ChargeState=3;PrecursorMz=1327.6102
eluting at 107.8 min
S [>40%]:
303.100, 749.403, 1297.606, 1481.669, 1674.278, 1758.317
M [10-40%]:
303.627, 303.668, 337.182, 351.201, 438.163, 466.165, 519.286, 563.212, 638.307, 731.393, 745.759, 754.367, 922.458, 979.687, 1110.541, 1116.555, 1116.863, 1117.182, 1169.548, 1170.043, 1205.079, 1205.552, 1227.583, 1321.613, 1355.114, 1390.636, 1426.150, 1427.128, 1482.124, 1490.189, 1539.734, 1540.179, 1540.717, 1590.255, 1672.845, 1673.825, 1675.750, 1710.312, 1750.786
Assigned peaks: 749.403 y6; 638.307 y11++; 1169.548 y21++; 1205.079 y22++; 1297.606 y25++; 1355.114 y26++; 1390.636 y27++; 1426.150 y28++; 1490.189 y29++; 1539.734 y30++; 1590.255 y31++; 1674.278 y33++; 1758.317 y35++; 303.100 b2; 466.165 b3; 563.212 b4; 731.393 y6-H2O; 1481.669 y29-NH3++; 438.163 a3; 1321.613 precursor-H2O+++; 1170.043 y21++ isotope
Candidate peptides:
- (+42.01)-MEYPAPATVQAADGGAAGPYSSSELLEGQEPDGVRFDR - 90%
Modified residues: acetylation on the N-terminus
Molecular formula: C171H258N46O62S
Bond coverage: 15 of 37
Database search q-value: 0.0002
Protein: Zinc finger protein 346 (ZNF346, Q9UL40)
Position in protein: 1-38
Residues whose order the peaks leave open: M1-E2, P6-A7, G14-A16, G18-E27, G28-D32, G33-R38

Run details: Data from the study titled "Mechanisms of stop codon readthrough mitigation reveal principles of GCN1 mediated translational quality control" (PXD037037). The study covers Caenorhabditis elegans and Homo sapiens. Peptides were generated by digestion with trypsin. Setup: Q Exactive HF, HCD.